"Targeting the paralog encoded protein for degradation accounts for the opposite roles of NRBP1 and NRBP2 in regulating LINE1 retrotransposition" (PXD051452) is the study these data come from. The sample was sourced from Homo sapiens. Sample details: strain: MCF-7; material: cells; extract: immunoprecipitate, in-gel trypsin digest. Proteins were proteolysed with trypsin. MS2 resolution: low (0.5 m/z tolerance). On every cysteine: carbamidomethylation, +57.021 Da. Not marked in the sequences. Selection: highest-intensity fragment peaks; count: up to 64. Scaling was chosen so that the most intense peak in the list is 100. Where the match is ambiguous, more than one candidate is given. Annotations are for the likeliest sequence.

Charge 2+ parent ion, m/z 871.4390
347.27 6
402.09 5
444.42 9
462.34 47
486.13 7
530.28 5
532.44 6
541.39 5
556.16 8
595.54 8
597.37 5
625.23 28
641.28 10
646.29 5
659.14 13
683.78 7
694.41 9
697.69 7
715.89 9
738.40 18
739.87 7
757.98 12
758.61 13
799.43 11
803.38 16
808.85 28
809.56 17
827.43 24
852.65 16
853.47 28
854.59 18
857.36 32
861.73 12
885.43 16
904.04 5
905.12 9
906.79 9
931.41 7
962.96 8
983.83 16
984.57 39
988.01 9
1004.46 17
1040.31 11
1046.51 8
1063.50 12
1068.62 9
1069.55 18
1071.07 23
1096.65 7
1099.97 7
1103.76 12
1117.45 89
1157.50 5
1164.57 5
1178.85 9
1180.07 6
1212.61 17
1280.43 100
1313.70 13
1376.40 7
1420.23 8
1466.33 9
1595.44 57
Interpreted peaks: b11+ (1280.43), b10+ (1117.45), b14+ (1595.44), y4+ (462.34), y8+ (984.57), b8+ (857.36), y5+ (625.23), y6+ (738.40), b9+ (1004.46), y10+ (1212.61), y7+ (885.43), y11+ (1313.70), b6+ (659.14), b6-H2O+ (641.28), y3+ (347.27), b5+ (530.28)
Best hit: (+26)-FGVVTEVVM(ox)IYDAEK (fairly high, 90%)
Modified residues: an acetaldehyde adduct on the N-terminus and oxidation on M9
Monoisotopic mass: 1740.8644 Da
Share of listed intensity explained: 50%
Bond coverage: 10 of 14
Source protein: DAZ-associated protein 1 (DAZAP1, Q96EP5)
Protein positions: 136-150
Organism: Homo sapiens
Precursor neutral mass: 1740.863 Da